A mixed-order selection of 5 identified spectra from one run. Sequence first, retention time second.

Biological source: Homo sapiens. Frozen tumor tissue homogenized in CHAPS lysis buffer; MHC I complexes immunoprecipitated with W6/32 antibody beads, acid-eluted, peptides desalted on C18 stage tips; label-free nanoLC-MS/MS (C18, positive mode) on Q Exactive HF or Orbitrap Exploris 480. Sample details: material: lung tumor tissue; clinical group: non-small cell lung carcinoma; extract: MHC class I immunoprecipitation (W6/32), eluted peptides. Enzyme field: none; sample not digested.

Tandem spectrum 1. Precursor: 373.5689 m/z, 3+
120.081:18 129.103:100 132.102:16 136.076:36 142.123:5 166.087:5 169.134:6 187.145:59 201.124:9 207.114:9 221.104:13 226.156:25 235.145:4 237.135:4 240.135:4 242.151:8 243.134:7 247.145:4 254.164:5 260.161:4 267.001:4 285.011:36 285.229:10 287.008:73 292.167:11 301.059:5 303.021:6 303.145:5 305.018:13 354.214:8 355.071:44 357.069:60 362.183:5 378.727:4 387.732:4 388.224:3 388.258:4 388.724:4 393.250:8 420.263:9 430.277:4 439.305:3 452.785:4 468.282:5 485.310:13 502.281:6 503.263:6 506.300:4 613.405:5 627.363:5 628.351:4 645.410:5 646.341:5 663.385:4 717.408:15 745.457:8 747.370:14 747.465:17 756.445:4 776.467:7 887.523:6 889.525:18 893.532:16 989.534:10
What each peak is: [(132.102, "y1 +L"), (260.161, "y2 +Q"), (388.258, "y3 +K"), (485.310, "y4 +P"), (613.405, "y5 +K"), (776.467, "y6 +Y"), (452.785, "y7^2+ +K"), (506.300, "b4"), (430.277, "b7^2+ +KPK"), (242.151, "y2-H2O"), (243.134, "y2-NH3"), (468.282, "y4-NH3"), (187.145, "a2"), (354.214, "PKQ internal"), (420.263, "KYK internal"), (136.076, "imm Y")]
Best candidate: TIKYKPKQL (0.99)
RT: 36.6 min

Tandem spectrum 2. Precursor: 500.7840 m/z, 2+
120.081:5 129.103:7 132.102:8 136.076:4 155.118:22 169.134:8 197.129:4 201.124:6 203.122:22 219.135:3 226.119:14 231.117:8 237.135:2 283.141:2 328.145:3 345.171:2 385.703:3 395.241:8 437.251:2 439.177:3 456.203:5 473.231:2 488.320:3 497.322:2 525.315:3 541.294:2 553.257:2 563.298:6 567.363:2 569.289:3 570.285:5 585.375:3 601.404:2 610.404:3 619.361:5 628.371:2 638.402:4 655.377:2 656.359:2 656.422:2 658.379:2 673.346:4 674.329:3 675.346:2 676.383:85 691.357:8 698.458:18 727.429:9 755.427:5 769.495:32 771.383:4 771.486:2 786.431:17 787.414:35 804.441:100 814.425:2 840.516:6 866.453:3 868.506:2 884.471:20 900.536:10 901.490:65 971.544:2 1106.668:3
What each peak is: [(132.102, "y1 +L"), (219.135, "y2 +S"), (488.320, "y4 +RI"), (619.361, "y5 +M"), (676.383, "y6 +G"), (804.441, "y7 +Q"), (901.490, "y8 +P"), (197.129, "b2 +VP"), (201.124, "y2-H2O"), (658.379, "y6-H2O"), (786.431, "y7-H2O"), (787.414, "y7-NH3"), (884.471, "y8-NH3"), (169.134, "a2"), (226.119, "PQ internal"), (283.141, "PQG internal"), (345.171, "GMR internal"), (473.231, "QGMR internal"), (570.285, "PQGMR internal")]
Best candidate: VPQGMRISL (0.99)
RT: 88.6 min

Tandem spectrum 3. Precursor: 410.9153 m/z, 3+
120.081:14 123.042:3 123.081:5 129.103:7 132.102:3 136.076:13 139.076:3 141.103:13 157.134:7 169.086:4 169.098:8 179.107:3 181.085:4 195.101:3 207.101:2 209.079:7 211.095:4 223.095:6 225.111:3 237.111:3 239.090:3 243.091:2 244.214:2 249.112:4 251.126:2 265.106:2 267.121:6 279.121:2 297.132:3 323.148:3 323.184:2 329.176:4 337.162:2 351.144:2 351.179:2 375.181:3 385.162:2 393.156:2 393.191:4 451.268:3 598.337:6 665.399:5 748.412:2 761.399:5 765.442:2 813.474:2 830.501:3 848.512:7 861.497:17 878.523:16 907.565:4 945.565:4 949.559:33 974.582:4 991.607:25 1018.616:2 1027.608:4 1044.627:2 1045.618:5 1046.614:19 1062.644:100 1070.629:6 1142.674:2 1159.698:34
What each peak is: [(132.102, "y1 +L"), (665.399, "y5"), (878.523, "y7 +GR"), (991.607, "y8 +I"), (1062.644, "y9 +A"), (1159.698, "y10 +P"), (169.098, "b2 +AP"), (861.497, "y7-NH3"), (974.582, "y8-NH3"), (1044.627, "y9-H2O"), (1045.618, "y9-NH3"), (1142.674, "y10-NH3"), (141.103, "a2"), (136.076, "imm Y")]
Best candidate: APAIGRYIRTL (0.99)
RT: 88.1 min

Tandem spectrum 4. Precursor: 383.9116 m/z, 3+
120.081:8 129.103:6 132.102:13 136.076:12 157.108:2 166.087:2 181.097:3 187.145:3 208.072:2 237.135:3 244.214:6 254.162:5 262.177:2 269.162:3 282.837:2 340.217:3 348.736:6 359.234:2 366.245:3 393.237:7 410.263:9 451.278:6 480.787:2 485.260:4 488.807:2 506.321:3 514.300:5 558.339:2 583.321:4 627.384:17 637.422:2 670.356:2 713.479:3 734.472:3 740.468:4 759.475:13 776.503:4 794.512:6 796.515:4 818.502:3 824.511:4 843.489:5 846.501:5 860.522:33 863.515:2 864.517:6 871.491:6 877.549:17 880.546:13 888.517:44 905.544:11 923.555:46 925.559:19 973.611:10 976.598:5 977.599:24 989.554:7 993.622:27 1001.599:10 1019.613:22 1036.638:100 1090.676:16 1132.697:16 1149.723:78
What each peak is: [(132.102, "y1 +L"), (627.384, "y5"), (740.468, "y6 +I"), (993.622, "y8 +PR"), (254.162, "b2 +RP"), (410.263, "b3 +R"), (262.177, "b4^2+ +I"), (776.503, "b6 +PR"), (905.544, "b7 +E"), (976.598, "y8-NH3"), (488.807, "y8-NH3^2+"), (237.135, "b2-NH3"), (393.237, "b3-NH3"), (506.321, "b4-NH3"), (759.475, "b6-NH3"), (888.517, "b7-NH3"), (1001.599, "b8-NH3"), (877.549, "a7"), (1149.723, "precursor")]
Best candidate: RPRIPRELL (0.99)
RT: 68.5 min

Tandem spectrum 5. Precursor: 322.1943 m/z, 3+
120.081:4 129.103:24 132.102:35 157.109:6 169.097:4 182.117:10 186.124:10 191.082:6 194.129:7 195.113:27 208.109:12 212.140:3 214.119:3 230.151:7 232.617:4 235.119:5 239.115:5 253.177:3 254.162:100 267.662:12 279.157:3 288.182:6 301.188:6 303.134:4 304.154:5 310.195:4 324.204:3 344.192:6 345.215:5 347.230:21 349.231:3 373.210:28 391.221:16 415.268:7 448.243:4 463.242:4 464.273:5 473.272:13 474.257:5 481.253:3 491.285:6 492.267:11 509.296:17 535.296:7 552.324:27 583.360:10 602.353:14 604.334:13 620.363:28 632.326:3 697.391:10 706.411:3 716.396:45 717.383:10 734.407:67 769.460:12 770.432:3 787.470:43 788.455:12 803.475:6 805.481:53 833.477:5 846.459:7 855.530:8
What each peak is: [(132.102, "y1 +L"), (345.215, "y3 +NV"), (254.162, "b2 +RP"), (391.221, "b3 +H"), (492.267, "b4 +T"), (620.363, "b5 +K"), (734.407, "b6 +N"), (833.477, "b7 +V"), (373.210, "b3-H2O"), (474.257, "b4-H2O"), (602.353, "b5-H2O"), (716.396, "b6-H2O"), (717.383, "b6-NH3"), (464.273, "a4"), (706.411, "a6"), (805.481, "a7"), (186.124, "NV-CO internal"), (212.140, "TK-H2O internal"), (214.119, "NV internal"), (230.151, "TK internal"), (235.119, "PH internal"), (239.115, "HT internal"), (344.192, "TKN internal"), (481.253, "HTKN internal")]
Best candidate: RPHTKNVL (0.99)
RT: 24.5 min